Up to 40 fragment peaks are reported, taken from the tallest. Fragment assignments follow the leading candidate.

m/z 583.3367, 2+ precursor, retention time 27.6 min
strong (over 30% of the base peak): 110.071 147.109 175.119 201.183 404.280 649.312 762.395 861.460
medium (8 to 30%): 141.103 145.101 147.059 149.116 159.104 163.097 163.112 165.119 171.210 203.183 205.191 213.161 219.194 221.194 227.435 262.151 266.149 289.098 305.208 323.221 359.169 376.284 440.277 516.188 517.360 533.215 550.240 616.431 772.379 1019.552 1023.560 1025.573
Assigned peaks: y1 +R (175.119); y2 +S (262.151); y4 +C[+71.0371]N (550.240); y5 +V (649.312); y6 +I (762.395); b1 +[+304.2054]-V (404.280); b2 +I (517.360); b3 +V (616.431); y3-NH3 (359.169); y4-NH3 (533.215); a1 (376.284)
Top hit: [+304.2054]-VIVC[+71.0371]NSR (more likely than not, 75%) or something else (less likely, 25%)
Neutral mass: 1164.659 Da

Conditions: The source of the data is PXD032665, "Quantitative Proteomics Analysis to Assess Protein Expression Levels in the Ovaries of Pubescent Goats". Species: Capra hircus. Recorded for this sample: strain: Anhui white goat; material: ovary; itraq mix: prepubertal and pubertal ovaries. Digest: trypsin. The measurements were made on Q Exactive HF.